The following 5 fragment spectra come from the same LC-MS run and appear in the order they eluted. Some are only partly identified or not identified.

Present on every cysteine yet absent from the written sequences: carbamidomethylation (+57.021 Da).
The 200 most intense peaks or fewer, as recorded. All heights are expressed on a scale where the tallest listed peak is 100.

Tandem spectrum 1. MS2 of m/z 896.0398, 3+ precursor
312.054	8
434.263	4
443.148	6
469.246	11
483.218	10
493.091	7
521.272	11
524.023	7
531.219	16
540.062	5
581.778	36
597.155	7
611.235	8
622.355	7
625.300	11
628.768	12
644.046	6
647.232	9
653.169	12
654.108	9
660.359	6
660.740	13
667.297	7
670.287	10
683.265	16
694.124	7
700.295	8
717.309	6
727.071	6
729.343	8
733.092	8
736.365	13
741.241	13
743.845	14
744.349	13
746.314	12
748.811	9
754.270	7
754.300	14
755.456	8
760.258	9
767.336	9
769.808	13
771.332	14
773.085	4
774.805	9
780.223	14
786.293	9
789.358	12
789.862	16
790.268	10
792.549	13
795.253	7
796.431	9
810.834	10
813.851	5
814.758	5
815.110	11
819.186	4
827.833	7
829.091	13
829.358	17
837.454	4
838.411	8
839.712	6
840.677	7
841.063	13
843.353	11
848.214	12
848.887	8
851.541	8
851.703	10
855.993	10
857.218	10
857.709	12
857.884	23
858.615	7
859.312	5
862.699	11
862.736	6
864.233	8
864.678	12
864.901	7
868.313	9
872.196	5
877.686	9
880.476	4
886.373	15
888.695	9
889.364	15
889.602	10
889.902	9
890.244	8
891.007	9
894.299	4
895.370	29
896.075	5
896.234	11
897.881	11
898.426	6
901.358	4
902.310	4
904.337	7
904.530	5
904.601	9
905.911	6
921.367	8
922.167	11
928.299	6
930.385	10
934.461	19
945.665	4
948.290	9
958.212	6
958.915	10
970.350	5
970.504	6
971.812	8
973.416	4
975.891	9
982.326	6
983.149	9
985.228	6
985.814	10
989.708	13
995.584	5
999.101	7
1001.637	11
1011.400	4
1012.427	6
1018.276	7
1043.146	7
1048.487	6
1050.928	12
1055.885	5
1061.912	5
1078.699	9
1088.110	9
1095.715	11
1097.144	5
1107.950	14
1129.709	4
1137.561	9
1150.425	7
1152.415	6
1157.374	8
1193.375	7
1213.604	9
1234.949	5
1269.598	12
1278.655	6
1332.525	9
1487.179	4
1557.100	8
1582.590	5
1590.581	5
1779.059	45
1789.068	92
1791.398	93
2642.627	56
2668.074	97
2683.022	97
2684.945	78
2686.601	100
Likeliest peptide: ASPSENNAGGGS[Phospho]PSSGSGGNPTNTSGTTR, probability 55% or ASPSENNAGGGSPS[Phospho]SGSGGNPTNTSGTTR, probability 20% or ASPSENNAGGGSPSS[Phospho]GSGGNPTNTSGTTR, probability 10%
The peaks do not settle the modification site.
Peak labels (first sequence): 581.778: y12++, 934.461: y9, 683.265: b7-NH3, 789.862: y17++ 13C, 754.300: b8-NH3, 1107.950: y24++, 771.332: b8, 736.365: y7, 789.358: y17++, 1050.928: y23++, 625.300: y13++, 521.272: y5, 843.353: y27+++, 921.367: y20-NH3++, 700.295: b7, 1048.487: y10, 1011.400: b12-H3PO4, 901.358: y19++

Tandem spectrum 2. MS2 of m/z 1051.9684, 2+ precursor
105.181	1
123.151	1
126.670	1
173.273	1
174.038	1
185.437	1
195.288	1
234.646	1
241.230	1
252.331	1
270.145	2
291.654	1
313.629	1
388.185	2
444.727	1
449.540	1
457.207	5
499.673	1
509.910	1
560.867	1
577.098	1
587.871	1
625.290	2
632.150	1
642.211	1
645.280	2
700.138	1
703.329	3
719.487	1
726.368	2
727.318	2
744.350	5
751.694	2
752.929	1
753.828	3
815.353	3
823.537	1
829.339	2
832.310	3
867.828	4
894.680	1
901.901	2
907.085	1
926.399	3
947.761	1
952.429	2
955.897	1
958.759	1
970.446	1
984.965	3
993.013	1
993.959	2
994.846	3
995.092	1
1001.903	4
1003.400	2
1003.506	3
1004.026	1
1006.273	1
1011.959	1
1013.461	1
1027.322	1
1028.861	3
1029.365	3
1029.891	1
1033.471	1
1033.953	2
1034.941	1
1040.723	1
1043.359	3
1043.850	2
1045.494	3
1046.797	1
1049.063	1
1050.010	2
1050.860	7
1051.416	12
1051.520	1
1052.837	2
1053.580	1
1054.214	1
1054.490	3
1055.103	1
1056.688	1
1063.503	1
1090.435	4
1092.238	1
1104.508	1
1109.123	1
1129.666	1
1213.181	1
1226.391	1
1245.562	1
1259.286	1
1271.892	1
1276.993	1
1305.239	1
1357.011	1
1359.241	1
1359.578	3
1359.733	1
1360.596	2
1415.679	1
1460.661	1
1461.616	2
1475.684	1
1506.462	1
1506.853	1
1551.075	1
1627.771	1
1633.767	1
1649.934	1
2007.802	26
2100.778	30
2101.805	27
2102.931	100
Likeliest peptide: SNVSSPATPTASSSSSTT[Phospho]PTR, probability 40% or SNVSSPATPTASSSSS[Phospho]TTPTR, probability 15% or SNVSSPATPTASSSS[Phospho]STTPTR, probability 10% or SNVSSPATPTASSSSSTTPT[Phospho]R, probability 10%
The peaks do not settle the modification site.
Peak labels (first sequence): 457.207: b5-H2O, 744.350: b8, 1090.435: y10, 1359.578: y13, 625.290: b7-H2O, 901.901: y18++, 388.185: b4, 1003.400: y9, 829.339: y7, 727.318: b8-NH3, 1063.503: y11-H3PO4

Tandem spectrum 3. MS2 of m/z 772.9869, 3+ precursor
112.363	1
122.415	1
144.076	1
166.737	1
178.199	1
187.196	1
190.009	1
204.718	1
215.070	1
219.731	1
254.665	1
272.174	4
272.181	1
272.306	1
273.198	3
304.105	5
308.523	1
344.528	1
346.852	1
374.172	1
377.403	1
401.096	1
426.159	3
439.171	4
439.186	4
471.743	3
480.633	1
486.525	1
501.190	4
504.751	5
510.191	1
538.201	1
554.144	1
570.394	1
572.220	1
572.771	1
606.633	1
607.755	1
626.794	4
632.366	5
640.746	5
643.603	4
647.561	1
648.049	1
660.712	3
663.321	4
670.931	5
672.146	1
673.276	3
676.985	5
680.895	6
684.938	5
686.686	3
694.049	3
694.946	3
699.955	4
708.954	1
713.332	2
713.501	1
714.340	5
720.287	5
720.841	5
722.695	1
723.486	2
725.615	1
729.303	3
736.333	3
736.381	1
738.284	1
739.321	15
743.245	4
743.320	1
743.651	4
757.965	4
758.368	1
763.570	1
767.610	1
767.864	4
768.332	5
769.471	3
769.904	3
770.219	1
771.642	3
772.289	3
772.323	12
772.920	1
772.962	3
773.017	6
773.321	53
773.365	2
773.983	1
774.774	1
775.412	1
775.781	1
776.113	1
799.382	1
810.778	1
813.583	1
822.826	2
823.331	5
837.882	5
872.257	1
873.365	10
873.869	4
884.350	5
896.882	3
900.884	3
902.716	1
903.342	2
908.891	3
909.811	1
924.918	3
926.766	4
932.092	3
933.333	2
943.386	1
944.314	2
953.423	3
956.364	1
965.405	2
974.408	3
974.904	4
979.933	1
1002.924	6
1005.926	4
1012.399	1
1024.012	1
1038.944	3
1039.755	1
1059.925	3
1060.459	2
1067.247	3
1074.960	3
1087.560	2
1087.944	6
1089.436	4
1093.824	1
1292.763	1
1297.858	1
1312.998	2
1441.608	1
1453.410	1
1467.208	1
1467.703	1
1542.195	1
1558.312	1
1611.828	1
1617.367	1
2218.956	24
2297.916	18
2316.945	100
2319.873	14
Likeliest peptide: AAGDGEATTPEERES[Phospho]PTVS[Phospho]PR, probability 85%
Modified residues: phosphorylation on S15 and phosphorylation on S19 | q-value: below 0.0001
Peak labels: 2316.945: prec, 873.365: y14++, 1087.944: y19++, 272.174: y2, 501.190: b6, 974.904: b19-H3PO4++ 13C, 873.869: y14++ 13C, 439.171: y3, 908.891: y15++, 736.333: y6, 673.276: b8, 974.408: b19-H3PO4++, 1038.944: y19-H3PO4++, 822.826: y13++, 903.342: y7, 572.220: b7

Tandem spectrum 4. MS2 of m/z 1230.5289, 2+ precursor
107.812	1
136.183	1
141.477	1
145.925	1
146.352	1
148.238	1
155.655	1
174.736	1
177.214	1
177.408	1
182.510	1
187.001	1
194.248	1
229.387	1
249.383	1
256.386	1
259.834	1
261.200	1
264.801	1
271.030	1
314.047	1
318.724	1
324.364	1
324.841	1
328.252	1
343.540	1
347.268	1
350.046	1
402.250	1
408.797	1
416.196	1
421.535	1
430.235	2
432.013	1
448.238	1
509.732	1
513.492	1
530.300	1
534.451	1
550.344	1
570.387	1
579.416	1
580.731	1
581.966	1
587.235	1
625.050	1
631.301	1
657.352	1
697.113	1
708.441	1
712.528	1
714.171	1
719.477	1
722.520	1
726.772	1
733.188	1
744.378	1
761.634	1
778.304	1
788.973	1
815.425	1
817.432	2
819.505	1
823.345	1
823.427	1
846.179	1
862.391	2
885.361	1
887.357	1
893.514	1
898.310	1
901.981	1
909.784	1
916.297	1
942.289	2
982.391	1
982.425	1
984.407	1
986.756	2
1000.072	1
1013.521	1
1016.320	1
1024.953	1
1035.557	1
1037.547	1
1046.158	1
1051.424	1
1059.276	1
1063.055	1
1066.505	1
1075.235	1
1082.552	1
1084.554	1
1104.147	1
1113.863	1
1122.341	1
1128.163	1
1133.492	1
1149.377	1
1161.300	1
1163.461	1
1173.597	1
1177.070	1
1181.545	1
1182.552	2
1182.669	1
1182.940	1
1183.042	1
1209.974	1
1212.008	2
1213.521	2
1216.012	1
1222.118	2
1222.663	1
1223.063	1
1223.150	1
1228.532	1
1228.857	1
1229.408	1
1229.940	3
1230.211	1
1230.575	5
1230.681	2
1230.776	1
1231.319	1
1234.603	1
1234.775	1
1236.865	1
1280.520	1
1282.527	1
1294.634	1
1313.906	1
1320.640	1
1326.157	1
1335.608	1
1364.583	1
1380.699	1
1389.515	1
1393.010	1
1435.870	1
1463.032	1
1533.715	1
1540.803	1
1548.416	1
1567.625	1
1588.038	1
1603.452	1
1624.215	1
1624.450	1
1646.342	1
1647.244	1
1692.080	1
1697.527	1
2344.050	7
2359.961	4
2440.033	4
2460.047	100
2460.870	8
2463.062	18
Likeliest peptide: ALSSAVQASPTS[Phospho]PGGSPSS[Phospho]PSSGQR, probability 20% or ALSSAVQASPTS[Phospho]PGGS[Phospho]PSSPSSGQR, probability 10% or ALSSAVQASPTS[Phospho]PGGSPSSPSS[Phospho]GQR, probability 5% or ALSSAVQASPTS[Phospho]PGGSPSSPS[Phospho]SGQR, probability 5%
The peaks do not settle the modification site.
Peak labels (first sequence): 2460.047: prec, 430.235: b5, 1182.552: y13-H3PO4, 1051.424: y21++, 1013.521: b11, 1181.545: prec-H3PO4++, 982.391: y9, 1280.520: y13, 815.425: b9, 657.352: b7, 885.361: y8, 1380.699: b16-H3PO4, 1082.552: b12-H3PO4

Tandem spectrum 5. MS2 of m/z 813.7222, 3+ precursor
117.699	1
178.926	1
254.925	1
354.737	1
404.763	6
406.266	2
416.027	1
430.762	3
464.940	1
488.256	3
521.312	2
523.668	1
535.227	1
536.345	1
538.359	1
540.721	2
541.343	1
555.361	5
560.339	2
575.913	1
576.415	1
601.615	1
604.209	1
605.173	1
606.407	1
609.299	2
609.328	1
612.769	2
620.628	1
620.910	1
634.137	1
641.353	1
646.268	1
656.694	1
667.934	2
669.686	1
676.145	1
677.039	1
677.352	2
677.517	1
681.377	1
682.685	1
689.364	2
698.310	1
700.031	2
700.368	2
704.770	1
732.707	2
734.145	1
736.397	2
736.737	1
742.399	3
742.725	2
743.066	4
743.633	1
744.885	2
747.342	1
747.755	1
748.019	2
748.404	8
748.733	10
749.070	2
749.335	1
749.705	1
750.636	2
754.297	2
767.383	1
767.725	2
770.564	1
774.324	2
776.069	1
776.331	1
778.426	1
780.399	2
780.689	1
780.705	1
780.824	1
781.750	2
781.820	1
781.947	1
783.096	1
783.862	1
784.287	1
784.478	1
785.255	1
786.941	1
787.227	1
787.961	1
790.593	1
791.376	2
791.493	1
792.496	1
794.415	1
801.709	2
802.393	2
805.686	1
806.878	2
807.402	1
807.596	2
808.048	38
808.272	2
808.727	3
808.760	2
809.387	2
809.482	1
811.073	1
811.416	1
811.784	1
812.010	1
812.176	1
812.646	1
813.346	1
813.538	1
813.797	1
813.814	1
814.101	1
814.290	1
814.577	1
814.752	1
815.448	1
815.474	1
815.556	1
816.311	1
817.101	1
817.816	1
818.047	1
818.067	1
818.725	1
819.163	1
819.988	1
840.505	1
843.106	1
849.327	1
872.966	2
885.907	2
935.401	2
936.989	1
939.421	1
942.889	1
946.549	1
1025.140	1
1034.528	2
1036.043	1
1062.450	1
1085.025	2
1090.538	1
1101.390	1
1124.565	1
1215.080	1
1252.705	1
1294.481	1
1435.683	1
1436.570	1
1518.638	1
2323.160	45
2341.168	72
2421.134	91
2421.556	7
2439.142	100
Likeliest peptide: ENS[Phospho]REALAEAALES[Phospho]PRPALVR, probability 90%
Modified residues: phosphorylation on S3 and phosphorylation on S14 | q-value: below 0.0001
Peak labels: 2439.142: prec, 808.048: prec-NH3+++, 404.763: y7++, 555.361: y5, 488.256: y8++, 780.399: y14++, 540.721: b9++, 560.339: y10-H3PO4++, 744.885: y13++, 787.961: y15-H3PO4++, 942.889: b16++, 609.328: y10++, 936.989: y17++, 791.493: y7-NH3, 816.311: b14++

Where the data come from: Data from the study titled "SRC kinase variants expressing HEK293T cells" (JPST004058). Organism of origin: Homo sapiens. Sample details: strain: HEK293T; material: cell lysate; extract: TiO2 phosphopeptide enrichment. The proteins were cleaved with trypsin.